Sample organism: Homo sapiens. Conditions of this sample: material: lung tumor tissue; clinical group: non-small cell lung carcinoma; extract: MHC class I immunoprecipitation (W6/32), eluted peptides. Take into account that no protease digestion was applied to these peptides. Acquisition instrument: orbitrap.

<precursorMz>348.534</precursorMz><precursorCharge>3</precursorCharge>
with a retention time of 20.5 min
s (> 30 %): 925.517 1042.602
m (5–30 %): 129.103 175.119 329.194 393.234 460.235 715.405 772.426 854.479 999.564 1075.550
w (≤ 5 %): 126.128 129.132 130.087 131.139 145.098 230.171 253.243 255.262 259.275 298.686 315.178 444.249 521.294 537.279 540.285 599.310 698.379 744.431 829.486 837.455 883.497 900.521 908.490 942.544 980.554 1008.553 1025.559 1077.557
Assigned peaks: 145.098 -> a2 | 175.119 -> y1 | 329.194 -> b3 | 460.235 -> y4 | 599.310 -> y5-NH3 | 698.379 -> b6-NH3 | 715.405 -> b6 | 744.431 -> a7 | 772.426 -> b7 | 854.479 -> y7-NH3 | 925.517 -> y8-NH3 | 942.544 -> y8
Best candidate: TARVRMGPR, 0.99
PTMs: none | Molecular formula: C42H78N18O11S | Monoisotopic mass: 1042.5818 Da | Share of listed intensity explained: 31% | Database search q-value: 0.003 | Observed mass: 1042.580 Da | Residues whose order the peaks leave open: A2-R3, V4-R5